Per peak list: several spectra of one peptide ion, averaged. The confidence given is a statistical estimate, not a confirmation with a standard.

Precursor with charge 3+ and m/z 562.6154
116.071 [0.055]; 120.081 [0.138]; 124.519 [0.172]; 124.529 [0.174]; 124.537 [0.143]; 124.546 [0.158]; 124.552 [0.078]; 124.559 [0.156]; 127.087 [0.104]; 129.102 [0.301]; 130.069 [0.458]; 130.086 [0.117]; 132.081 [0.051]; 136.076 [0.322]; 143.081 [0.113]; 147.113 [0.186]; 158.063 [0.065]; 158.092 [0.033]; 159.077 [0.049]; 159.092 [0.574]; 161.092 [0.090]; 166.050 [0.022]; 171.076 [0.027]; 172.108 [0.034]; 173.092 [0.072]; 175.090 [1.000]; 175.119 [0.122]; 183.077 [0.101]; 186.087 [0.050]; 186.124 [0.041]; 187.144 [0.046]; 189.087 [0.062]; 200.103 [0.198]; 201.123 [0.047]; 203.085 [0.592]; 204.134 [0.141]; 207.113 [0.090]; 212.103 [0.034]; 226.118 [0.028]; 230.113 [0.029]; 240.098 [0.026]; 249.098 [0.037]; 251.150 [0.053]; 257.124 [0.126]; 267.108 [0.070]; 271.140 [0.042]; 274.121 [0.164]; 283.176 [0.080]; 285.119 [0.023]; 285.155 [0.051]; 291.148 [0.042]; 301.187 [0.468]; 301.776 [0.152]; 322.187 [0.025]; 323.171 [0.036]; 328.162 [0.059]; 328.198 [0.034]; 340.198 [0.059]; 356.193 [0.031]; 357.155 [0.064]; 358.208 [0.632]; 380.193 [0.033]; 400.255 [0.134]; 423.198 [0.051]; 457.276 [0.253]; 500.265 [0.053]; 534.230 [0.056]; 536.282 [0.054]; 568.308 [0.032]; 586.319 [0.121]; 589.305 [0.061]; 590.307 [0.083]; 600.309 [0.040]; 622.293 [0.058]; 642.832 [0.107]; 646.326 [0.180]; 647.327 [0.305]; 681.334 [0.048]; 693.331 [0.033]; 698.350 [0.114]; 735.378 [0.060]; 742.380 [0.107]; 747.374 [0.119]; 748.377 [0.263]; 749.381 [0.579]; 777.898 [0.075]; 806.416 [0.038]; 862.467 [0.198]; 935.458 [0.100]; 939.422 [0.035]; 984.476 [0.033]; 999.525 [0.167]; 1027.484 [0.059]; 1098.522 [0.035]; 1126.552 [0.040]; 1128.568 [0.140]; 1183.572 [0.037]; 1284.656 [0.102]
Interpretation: MAAQGVEHLYEVGPGK (0.99)
Modified residues: none; Chemical formula: C74H116N20O23S; Monoisotopic mass: 1684.8243 Da; Protein: Malonyl CoA-acyl carrier protein transacylase (fabD, P0AAI9); Residues: 264-279; Order not fixed by the main ion series: G5-V6
Peaks accounted for:
ion	m/z
y1-H2O	129.102
y1-NH3	130.086
imm(Y)	136.076
AA internal	143.081
y1	147.113
QG-CO internal	158.092
AQ-CO internal	172.108
a2	175.090
QG internal	186.087
y2-H2O	186.124
AQ internal	200.103
b2	203.085
y2	204.134
GPG internal	212.103
EH-H2O internal	249.098
HL internal	251.150
AQG internal	257.124
EH internal	267.108
AAQ internal	271.140
b3	274.121
y3-H2O	283.176
QGV internal	285.155
y3	301.187
AAQG internal	328.162
y4-H2O	340.198
AQGV internal	356.193
y4	358.208
EHL internal	380.193
GVEH internal	423.198
y5	457.276
y9++	500.265
y6-H2O	568.308
y6	586.319
y12++	642.832
b13++	693.331
y13-NH3++	698.350
y14++	742.380
y7	749.381
y15++	777.898
y8	862.467
y9	999.525
y10	1128.568
y12	1284.656

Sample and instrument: Material from Escherichia coli was analysed. Fragmentation by HCD.